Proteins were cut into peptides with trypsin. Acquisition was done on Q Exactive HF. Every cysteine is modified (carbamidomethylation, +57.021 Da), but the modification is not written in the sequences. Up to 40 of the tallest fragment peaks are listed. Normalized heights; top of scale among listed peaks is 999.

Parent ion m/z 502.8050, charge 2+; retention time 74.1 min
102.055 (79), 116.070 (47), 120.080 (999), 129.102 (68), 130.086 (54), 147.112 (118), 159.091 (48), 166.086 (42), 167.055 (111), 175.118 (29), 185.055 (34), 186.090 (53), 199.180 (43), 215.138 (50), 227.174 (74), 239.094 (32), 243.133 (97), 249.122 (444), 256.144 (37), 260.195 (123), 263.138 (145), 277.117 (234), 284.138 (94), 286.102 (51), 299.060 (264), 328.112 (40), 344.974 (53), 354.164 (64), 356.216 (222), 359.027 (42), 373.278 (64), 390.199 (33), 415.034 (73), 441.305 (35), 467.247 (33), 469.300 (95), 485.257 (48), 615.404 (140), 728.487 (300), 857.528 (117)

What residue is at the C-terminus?
K, lysine.

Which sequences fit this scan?
* FELLELLK (confident)

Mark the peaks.
102.055 [imm. E] | 120.080 [imm. F] | 129.102 [y1-H2O] | 130.086 [y1-NH3] | 147.112 [y1] | 199.180 [internal-LL-CO] | 215.138 [internal-EL-CO] | 227.174 [internal-LL] | 243.133 [internal-EL] | 249.122 [a2] | 260.195 [y2] | 277.117 [b2] | 356.216 [internal-ELL] | 373.278 [y3] | 390.199 [b3] | 469.300 [internal-LLEL] | 485.257 [internal-ELLE] | 615.404 [y5] | 728.487 [y6] | 857.528 [y7]

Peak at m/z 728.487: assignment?
m/z 728.487 represents y6, namely the last 6 residues (LLELLK), charge 1+.

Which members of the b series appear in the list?
b2 and b3.

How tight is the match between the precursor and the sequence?
Calc. m/z 502.8050, error +0.1 ppm.